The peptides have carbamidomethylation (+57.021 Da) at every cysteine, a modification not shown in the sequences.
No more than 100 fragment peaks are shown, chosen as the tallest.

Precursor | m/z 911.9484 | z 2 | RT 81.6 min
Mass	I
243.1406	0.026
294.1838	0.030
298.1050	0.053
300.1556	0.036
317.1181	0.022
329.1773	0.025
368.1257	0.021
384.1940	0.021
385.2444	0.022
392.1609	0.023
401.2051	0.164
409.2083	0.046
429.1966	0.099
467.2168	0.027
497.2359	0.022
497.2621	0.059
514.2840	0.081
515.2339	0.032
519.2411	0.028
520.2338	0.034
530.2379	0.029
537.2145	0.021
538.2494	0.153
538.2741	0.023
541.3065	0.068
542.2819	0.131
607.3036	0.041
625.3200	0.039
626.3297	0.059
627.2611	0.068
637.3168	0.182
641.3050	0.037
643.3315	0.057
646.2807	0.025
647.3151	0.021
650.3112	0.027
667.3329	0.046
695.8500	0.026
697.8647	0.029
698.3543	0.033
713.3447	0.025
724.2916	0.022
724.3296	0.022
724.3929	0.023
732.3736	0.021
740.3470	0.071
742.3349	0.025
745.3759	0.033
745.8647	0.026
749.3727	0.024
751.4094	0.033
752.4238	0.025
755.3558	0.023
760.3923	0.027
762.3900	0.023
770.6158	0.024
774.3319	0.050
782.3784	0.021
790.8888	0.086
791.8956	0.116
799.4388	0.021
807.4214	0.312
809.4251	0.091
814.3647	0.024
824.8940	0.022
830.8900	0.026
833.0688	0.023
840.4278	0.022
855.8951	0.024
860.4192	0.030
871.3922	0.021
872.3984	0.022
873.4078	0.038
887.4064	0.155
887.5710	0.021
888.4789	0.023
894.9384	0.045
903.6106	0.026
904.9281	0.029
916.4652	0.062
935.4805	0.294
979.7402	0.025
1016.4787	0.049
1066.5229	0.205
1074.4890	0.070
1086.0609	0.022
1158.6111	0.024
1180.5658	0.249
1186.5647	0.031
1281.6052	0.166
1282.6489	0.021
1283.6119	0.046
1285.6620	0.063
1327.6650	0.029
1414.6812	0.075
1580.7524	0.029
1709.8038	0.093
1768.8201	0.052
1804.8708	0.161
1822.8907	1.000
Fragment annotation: 294.18 = y2 +FK, 409.21 = y3 +D, 538.25 = y4 +E, 637.32 = y5 +V, 807.42 = y7 +GL, 935.48 = y8 +Q, 1066.52 = y9 +M, 1180.57 = y10 +N, 1281.61 = y11 +T, 641.31 = y11++, 697.86 = y12++ +L, 1580.75 = y14 +GE, 790.89 = y14++, 1709.80 = y15 +E, 300.16 = b3 +LEG, 429.20 = b4 +E, 542.28 = b5 +L, 643.33 = b6 +T, 1016.48 = b9 +NMQ, 1186.56 = b11 +GL, 1285.66 = b12 +V, 1414.68 = b13 +E, 520.23 = y4-H2O, 782.38 = y14-NH3++, 625.32 = b6-H2O, 740.35 = b7-NH3, 871.39 = b8-NH3, 401.21 = a4, 514.28 = a5, 1822.89 = precursor, 872.40 = b8-NH3 isotope
Likeliest peptide: LEGELTNMQGLVEDFK (0.99)
Mods: none
Chemical formula: C79H127N19O28S
Monoisotopic mass: 1821.8819 Da
Precursor mass error: +0.2 ppm
Explained intensity: 61%
Bonds covered: 13 of 15

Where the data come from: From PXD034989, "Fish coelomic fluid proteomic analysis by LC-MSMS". Digested with trypsin. Run on timsTOF Pro.